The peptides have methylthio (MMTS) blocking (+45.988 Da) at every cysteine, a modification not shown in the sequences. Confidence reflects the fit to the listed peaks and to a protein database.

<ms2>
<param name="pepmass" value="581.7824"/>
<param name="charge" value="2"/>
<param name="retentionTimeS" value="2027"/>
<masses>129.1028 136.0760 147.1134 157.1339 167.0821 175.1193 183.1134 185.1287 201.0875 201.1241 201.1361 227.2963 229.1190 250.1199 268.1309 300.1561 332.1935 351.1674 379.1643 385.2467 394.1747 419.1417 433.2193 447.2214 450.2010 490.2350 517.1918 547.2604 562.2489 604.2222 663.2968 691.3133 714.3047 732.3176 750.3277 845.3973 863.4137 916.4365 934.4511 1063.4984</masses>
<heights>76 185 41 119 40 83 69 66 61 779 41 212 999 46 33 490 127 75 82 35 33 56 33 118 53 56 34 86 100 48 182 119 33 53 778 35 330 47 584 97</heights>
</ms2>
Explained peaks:
147.11: y1
332.19: y3
447.22: y4
562.25: y5
663.30: y6
750.33: y7
863.41: y8
934.45: y9
1063.50: y10
229.12: b2
300.16: b3
129.10: y1-H2O
732.32: y7-H2O
845.40: y8-H2O
916.44: y9-H2O
201.12: a2
157.13: AL-CO internal
185.13: AL internal
201.09: EA internal
419.14: STDD internal
Matches: {"VEALSTDDNAK": "secure, 99%"}
Formula: C47H79N13O21
Calculated monoisotopic mass: 1161.5513 Da
Precursor error: -0.9 ppm
Intensity explained: 79%
Backbone bonds with an ion: 9 of 10

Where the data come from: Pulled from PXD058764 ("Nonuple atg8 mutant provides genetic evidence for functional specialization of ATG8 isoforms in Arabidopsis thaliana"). Sample origin: Arabidopsis thaliana. Experimental condition: strain: Col-0; material: seedlings, 7-day-old; extract: streptavidin pull-down of biotinylated proteins, on-bead trypsin digest. The protease here was trypsin. Mass spectrometer: Orbitrap Exploris 480. Fragmentation method: HCD.